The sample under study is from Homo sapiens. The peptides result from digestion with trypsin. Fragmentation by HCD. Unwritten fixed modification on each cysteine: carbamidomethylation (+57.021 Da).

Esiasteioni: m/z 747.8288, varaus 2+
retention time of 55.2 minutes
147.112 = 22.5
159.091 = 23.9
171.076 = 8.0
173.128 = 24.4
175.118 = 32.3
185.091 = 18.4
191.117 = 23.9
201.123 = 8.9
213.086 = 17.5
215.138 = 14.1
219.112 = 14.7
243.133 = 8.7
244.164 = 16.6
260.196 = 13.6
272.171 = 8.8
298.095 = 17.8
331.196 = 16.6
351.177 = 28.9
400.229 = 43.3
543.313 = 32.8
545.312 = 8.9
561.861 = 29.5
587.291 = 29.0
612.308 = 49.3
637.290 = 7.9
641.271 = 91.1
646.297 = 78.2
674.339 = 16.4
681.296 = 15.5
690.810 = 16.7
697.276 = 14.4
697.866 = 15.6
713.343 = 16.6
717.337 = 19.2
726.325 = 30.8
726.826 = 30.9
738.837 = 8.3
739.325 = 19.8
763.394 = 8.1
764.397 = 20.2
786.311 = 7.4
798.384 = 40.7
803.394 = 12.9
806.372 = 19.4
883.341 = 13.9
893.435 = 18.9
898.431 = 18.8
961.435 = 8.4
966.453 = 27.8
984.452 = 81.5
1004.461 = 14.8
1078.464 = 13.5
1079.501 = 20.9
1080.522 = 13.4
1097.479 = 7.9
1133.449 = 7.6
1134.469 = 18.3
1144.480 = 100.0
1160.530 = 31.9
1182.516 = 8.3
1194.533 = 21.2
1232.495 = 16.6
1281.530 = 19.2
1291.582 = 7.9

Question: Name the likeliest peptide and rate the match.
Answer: [Carbamyl]-AVHCGEWPDQPR
Probability: 99%
Could also be: n/a

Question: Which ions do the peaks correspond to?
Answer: 159.091: imm. W | 175.118: y1 | 185.091: int PD-28 | 213.086: int PD | 272.171: y2 | 298.095: int HC | 351.177: b3 | 400.229: y3 | 612.308: y5 | 641.271: y10^2+ | 690.810: y11^2+ | 697.276: b6 | 798.384: y6 | 883.341: b7 | 984.452: y8 | 1144.480: y9 | 1281.530: y10

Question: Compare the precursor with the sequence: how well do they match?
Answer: Theory gives m/z 747.8308; the error is then -2.6 ppm.

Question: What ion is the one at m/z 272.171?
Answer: At m/z 272.171: y2, corresponding to the last 2 residues (PR), charge 1+.

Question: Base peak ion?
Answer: m/z 1144.480 = y9; the last 9 residues (CGEWPDQPR), charge 1+.